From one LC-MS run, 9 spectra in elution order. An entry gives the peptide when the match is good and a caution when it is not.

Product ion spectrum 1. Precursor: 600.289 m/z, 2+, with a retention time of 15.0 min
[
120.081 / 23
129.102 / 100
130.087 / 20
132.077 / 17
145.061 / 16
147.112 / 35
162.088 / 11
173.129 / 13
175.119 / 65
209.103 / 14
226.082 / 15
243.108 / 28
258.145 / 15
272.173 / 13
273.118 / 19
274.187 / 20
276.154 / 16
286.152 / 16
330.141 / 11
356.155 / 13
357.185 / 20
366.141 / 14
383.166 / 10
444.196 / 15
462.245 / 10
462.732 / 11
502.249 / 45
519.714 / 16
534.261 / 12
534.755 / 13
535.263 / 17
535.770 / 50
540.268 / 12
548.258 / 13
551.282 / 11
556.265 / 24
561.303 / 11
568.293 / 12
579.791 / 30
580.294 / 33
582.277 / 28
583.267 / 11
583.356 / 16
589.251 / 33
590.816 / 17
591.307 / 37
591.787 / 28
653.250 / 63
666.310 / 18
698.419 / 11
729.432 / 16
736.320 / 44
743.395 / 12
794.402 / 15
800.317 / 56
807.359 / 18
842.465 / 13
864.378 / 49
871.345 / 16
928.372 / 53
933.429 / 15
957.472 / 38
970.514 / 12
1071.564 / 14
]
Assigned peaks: y1 +R 175.119 | y2 +P 272.173 | y4 +E(na)K 551.282 | y4++ 276.154 | y5 +D 666.310 | y6 +K 794.402 | y8++ +FE 535.770 | b4 534.261 | b6 +DE(na) 800.317 | precursor-NH3++ 591.787 | immonium F 120.081
Possible peptides:
- EFEKDEKPR + a sodium ion in place of a proton (+21.982 Da) (site open) (prob. 90%)

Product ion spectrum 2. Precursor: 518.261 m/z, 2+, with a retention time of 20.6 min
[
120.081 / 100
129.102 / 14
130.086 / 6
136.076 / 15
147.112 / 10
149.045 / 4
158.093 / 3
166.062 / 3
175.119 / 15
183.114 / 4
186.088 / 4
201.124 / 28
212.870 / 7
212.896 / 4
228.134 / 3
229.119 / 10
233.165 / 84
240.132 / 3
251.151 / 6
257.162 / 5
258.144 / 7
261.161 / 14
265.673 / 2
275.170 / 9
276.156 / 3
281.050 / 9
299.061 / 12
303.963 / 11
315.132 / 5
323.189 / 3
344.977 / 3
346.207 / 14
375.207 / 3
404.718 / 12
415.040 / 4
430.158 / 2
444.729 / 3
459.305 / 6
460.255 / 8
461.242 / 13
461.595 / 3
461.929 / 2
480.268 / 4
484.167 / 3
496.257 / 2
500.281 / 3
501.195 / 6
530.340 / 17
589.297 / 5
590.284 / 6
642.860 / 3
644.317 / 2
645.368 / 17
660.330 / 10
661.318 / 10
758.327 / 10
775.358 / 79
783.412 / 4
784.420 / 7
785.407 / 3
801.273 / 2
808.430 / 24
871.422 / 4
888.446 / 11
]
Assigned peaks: y1 +K 147.112 | y2 +Q 275.170 | y3 +A 346.207 | y4 +N(deam) 461.242 | y5 +E 590.284 | y6 +A 661.318 | y7 +N 775.358 | y8 +L 888.446 | y8++ 444.729 | b2 +FL 261.161 | b3 +N 375.207 | y1-H2O 129.102 | y1-NH3 130.086 | y2-H2O 257.162 | y2-NH3 258.144 | y7-NH3 758.327 | y8-NH3 871.422 | a2 233.165 | NA-CO internal 158.093 | NA internal 186.088 | LN internal 228.134 | NAE internal 315.132 | NAEN(deam) internal 430.158 | immonium F 120.081
Possible peptides:
- FLNAEN(deam)AQK (prob. 90%)
Modified residues: deamidation on N6
Formula: C45H70N12O16
Theoretical neutral mass: 1034.5033 Da
Bond coverage: 8 of 8
Order taken from the database: none

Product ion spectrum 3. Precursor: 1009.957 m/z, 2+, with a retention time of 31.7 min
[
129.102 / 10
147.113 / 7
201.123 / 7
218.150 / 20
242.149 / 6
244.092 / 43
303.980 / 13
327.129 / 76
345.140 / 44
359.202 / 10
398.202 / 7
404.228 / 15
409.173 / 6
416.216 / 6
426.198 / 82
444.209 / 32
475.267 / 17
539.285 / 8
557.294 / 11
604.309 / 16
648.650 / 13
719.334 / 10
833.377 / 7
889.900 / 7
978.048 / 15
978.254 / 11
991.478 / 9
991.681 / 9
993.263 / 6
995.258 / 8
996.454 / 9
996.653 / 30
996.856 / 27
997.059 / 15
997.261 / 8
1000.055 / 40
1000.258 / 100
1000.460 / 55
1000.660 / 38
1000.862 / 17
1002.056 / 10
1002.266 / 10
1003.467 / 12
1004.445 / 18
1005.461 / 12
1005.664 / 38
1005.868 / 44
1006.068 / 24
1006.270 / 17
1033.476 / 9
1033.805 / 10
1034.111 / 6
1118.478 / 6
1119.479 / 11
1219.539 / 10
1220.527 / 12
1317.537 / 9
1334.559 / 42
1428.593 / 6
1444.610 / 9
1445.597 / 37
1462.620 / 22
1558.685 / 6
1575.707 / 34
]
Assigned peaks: y1 +K 147.113 | y2 +A 218.150 | y3 +W 404.228 | y4 +A 475.267 | y5 +E 604.309 | y6 +N(deam) 719.334 | y7 +N 833.377 | y9 +GN 1004.445 | y10 +D 1119.479 | y11 +T 1220.527 | y12 +N 1334.559 | y13 +Q 1462.620 | y14 +I 1575.707 | b2 +DQ 244.092 | b3 +T 345.140 | b4 +V 444.209 | b5 +I 557.294 | y1-H2O 129.102 | y2-NH3 201.123 | y12-NH3 1317.537 | y13-H2O 1444.610 | y13-NH3 1445.597 | y14-NH3 1558.685 | b3-H2O 327.129 | b4-H2O 426.198 | b5-H2O 539.285 | a4 416.216 | IQ internal 242.149
Possible peptides:
- DQTVIQNTDGNNN(deam)EAWAK (prob. 95%)
Modified residues: deamidation on N13
Formula: C83H127N25O34
Theoretical neutral mass: 2017.8977 Da
Bond coverage: 15 of 17
Order taken from the database: D1-Q2, G10-N11

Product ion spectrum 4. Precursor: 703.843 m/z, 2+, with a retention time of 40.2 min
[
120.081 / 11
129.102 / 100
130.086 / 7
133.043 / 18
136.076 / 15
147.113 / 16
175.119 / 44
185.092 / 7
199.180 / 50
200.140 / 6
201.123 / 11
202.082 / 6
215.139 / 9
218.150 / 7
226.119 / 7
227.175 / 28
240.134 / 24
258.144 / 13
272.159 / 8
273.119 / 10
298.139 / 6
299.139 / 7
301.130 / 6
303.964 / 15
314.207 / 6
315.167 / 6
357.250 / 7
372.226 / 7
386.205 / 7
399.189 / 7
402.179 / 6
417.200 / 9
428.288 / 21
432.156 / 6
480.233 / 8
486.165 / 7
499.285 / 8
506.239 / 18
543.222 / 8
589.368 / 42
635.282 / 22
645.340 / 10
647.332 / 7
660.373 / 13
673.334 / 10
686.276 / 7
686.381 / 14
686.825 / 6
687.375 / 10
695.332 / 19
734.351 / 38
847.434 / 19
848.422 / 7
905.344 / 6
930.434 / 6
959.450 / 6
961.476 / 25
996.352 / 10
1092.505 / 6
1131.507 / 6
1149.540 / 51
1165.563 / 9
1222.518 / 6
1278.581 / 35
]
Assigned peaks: y1 +R 175.119 | y4 +AME 506.239 | y5 +E 635.282 | y6 +V 734.351 | y7 +I 847.434 | y8 +N 961.476 | y10 +GM 1149.540 | y11 +E 1278.581 | b2 +KE 258.144 | b3 +G 315.167 | b6 +MNI 673.334 | b2-H2O 240.134 | b3-NH3 298.139 | b5-NH3 543.222 | a6 645.340 | precursor-NH3++ 695.332 | EGMN internal 432.156
Possible peptides:
- KEGMNIVEAMER (prob. 99%)
Modified residues: none
Formula: C57H99N17O20S2
Theoretical neutral mass: 1405.6694 Da
Bond coverage: 9 of 11
Order taken from the database: A9-E11

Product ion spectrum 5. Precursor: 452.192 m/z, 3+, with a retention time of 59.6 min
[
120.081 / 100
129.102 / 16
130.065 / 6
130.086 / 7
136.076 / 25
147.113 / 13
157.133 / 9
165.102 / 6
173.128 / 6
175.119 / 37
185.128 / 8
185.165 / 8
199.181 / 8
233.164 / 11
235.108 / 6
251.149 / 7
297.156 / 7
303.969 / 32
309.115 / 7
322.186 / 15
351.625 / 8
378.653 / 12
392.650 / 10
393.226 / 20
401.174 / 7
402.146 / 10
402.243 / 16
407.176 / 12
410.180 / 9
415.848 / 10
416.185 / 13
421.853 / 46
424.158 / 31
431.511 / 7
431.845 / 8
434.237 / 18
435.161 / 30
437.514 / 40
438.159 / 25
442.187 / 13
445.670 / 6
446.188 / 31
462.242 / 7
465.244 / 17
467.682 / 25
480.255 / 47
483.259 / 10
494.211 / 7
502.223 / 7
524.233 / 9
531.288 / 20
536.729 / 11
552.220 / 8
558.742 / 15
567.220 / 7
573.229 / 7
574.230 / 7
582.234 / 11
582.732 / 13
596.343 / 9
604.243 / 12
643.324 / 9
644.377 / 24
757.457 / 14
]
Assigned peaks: y1 +R 175.119 | y2 +F 322.186 | y3 +A 393.226 | y4 +S 480.255 | y7++ +WTE(ca) 467.682 | y8++ +I 524.233 | y9++ +C(cam) 604.243 | y4-H2O 462.242 | precursor-H2O+++ 446.188 | immonium F 120.081
Possible peptides:
- FC(cam)IWTESAFR, carrying a calcium ion in place of two protons (+37.947 Da) at an undetermined site (prob. 90%)

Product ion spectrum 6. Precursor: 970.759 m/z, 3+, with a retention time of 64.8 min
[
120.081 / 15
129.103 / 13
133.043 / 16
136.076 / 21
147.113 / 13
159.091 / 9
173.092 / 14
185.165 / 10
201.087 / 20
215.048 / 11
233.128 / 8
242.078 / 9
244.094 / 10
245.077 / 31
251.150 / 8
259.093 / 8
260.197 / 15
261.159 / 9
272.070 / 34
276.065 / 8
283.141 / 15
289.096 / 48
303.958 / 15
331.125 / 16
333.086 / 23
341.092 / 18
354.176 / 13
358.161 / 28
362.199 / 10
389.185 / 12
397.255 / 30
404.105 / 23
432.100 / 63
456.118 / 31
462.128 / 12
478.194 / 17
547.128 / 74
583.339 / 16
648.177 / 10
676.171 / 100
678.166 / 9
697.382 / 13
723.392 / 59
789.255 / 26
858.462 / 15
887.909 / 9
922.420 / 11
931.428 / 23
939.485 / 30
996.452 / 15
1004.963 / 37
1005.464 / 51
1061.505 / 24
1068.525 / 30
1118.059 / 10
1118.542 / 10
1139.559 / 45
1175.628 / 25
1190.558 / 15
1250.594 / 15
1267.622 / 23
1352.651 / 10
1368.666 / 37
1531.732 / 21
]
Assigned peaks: y1 +K 147.113 | y2 +L 260.197 | y3 +H 397.255 | y4 +W 583.339 | y5 +N 697.382 | y7 +NQ 939.485 | y8 +E 1068.525 | y9 +A 1139.559 | y10 +Q 1267.622 | y11 +T 1368.666 | y12 +Y 1531.732 | y14++ +NE 887.909 | y15++ +S 931.428 | y16++ +F 1004.963 | y17++ +I 1061.505 | b2 +C(pyrocam)A 215.048 | b3 +G 272.070 | b4 +C(cam) 432.100 | b5 +D 547.128 | b6 +E 676.171 | b7 +L 789.255 | y1-H2O 129.103 | y10-NH3 1250.594 | y15-H2O++ 922.420 | y16-NH3++ 996.452 | a4 404.105 | a6 648.177 | AE-CO internal 173.092 | AE internal 201.087 | NE internal 244.094 | DE internal 245.077 | HL internal 251.150 | IF internal 261.159 | C(cam)D internal 276.065 | AGC(cam) internal 289.096 | SNE internal 331.125 | GC(cam)D internal 333.086 | DEL internal 358.161 | GC(cam)DE internal 462.128 | FSNE internal 478.194 | immonium F 120.081 | immonium C(cam) 133.043 | immonium Y 136.076 | immonium W 159.091 | y16++ 13C 1005.464
Possible peptides:
- C(pyrocam)AGC(cam)DELIFSNEYTQAENQNWHLK (prob. 75%)

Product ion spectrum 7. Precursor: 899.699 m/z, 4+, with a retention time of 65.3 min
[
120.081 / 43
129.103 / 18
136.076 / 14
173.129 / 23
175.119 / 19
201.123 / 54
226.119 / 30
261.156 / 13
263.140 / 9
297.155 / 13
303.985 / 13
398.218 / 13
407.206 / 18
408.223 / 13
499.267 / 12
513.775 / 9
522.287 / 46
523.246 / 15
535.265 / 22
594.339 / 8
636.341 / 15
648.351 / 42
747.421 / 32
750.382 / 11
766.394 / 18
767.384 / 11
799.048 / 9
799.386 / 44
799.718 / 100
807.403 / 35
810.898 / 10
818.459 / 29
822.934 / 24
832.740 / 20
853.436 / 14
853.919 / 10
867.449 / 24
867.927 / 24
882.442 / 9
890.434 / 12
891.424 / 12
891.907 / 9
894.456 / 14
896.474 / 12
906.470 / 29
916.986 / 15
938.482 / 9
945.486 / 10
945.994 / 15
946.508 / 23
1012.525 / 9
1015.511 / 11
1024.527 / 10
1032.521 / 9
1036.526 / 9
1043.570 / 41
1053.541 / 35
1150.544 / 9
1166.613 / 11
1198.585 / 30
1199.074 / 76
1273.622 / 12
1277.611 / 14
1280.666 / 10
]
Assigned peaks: y1 +R 175.119 | y3 +TM 407.206 | y4 +Q 535.265 | y5 +L 648.351 | y6 +V 747.421 | y7 +A 818.459 | y22+++ 799.386 | b2 +LF 261.156 | b3 +H 398.218 | b4 +T 499.267 | b15++ 810.898 | b16++ +L 867.449 | b17++ +V 916.986 | b18++ +G 945.486 | b20++ +TG 1024.527 | b24++ 1277.611 | b5-H2O 594.339 | b14-H2O++ 766.394 | b20-H2O++ 1015.511 | immonium F 120.081 | y22+++ 13C 799.718 | b18++ 13C 945.994
Possible peptides:
- LFHTLTVEASTHPDALVGTGFEDDP(ox)Q(-nh3)AVLQTMR (prob. 40%)

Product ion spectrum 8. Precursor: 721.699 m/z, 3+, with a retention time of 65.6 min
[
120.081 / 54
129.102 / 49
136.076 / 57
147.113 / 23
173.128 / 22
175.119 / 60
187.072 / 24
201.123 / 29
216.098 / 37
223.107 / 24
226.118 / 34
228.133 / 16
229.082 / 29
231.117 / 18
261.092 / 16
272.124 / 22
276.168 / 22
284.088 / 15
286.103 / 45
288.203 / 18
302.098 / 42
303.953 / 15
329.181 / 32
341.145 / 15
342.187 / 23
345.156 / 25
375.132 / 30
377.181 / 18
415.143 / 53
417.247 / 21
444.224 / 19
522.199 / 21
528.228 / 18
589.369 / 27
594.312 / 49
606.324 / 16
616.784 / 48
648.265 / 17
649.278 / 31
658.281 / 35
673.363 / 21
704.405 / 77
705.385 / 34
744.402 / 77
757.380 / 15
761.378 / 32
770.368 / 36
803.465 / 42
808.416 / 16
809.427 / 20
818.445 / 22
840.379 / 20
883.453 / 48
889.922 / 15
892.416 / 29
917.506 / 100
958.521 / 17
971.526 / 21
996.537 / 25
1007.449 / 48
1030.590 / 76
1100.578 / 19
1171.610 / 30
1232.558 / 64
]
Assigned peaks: y1 +R 175.119 | y2 +L 288.203 | y3 +E 417.247 | y6 +TQD 761.378 | y7 +M 892.416 | y8 +N(deam) 1007.449 | y10 +PQ 1232.558 | y10++ 616.784 | b2 +TN 216.098 | b3 +L 329.181 | b7 818.445 | PQN(deam) internal 341.145 | QN(deam)M internal 375.132 | VNY internal 377.181 | immonium Y 136.076
Possible peptides:
- TNLIVNYLPQN(deam)MTQDELR (prob. 98%)
Modified residues: deamidation on N11
Formula: C93H151N25O32S
Theoretical neutral mass: 2162.0678 Da
Bond coverage: 10 of 17
Order taken from the database: T1-N2, I4-Y7, P9-Q10, T13-D15

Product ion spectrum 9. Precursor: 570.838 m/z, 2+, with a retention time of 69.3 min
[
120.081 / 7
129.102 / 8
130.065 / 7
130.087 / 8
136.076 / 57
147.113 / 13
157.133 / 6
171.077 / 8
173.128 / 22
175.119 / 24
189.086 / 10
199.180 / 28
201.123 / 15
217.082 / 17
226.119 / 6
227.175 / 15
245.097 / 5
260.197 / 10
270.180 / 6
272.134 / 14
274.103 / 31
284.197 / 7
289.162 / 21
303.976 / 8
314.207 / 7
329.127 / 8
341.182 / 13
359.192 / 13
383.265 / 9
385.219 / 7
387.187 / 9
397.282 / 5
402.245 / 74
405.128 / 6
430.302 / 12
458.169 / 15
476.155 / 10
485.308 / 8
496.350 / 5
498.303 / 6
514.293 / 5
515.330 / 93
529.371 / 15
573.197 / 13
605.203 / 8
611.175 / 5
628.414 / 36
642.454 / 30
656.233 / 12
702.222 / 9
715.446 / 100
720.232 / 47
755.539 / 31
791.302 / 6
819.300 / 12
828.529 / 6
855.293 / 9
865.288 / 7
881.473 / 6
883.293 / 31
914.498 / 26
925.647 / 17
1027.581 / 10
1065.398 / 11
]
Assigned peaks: y1 +K 147.113 | y2 +L 260.197 | y8 914.498 | y9 +L 1027.581 | y9++ 514.293 | b2 +IL 227.175 | b3 +G 284.197 | b4 +L 397.282 | b8 881.473 | y1-H2O 129.102 | y1-NH3 130.087 | a2 199.180 | immonium Y 136.076
Possible peptides:
- ILGLLDAYLK with a sodium ion in place of a proton (+21.982 Da) (unlocalised) (prob. 75%)

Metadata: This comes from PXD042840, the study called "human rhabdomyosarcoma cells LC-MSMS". Species sampled: Homo sapiens. The peptides result from digestion with trypsin. Run on Q Exactive HF, fragmented with HCD.